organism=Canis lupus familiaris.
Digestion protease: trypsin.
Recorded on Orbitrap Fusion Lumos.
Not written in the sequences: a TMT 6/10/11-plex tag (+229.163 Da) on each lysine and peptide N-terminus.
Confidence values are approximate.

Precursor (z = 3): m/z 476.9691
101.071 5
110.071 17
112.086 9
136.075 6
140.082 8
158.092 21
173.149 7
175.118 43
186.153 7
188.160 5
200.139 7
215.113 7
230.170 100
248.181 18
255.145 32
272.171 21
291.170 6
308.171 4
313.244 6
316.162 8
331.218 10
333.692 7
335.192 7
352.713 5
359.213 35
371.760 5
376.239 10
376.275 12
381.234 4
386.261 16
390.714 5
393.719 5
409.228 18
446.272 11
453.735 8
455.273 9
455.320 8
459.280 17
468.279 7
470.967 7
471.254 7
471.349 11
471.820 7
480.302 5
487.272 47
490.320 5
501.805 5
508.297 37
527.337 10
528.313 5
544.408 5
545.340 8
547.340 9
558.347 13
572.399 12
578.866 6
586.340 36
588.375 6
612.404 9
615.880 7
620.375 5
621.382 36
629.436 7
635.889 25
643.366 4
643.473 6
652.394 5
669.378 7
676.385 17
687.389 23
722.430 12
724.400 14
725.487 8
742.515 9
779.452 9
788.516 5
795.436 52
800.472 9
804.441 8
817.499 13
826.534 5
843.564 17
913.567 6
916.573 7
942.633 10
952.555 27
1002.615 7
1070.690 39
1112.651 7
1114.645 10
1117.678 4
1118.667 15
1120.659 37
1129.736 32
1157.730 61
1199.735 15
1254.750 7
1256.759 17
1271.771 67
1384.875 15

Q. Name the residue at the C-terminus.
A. Residue: arginine (R).

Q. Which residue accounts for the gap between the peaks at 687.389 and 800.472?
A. The peaks are 113.083 apart, matching leucine or isoleucine (L/I) with residue mass 113.084.

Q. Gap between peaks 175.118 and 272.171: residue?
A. Subtraction gives 97.053, which matches the residue mass of proline (P) (97.053).

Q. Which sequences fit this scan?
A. EQVTLKPR (almost certain)

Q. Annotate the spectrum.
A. cleaved tag 230.170; b6 1157.730; b2 487.272; y1 175.118; y7 1070.690; b3 586.340; b1 359.213; y2-NH3 255.145; a6 1129.736; b4 687.389; y2 272.171; y1-NH3 158.092; y5 843.564; a2 459.280; a3 558.347; int. TLK 572.399; a1 331.218; y6 942.633; y7-NH3 2+ 527.337; y4 742.515; b5 800.472; y3-NH3 612.404; immonium R-NH3 112.086; y4-NH3 725.487; p-H2O 3+ 470.967; y3 629.436; y6 2+ 471.820; b4-H2O 669.378; y5-NH3 826.534; immonium Q 101.071; y4 2+ 371.760

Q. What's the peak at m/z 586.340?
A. m/z 586.340 is due to b3, that is, the first 3 residues (EQV), charge 1+.

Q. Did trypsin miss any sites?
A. No, none.

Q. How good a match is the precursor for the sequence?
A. Expected m/z 476.9695; deviation -0.8 ppm.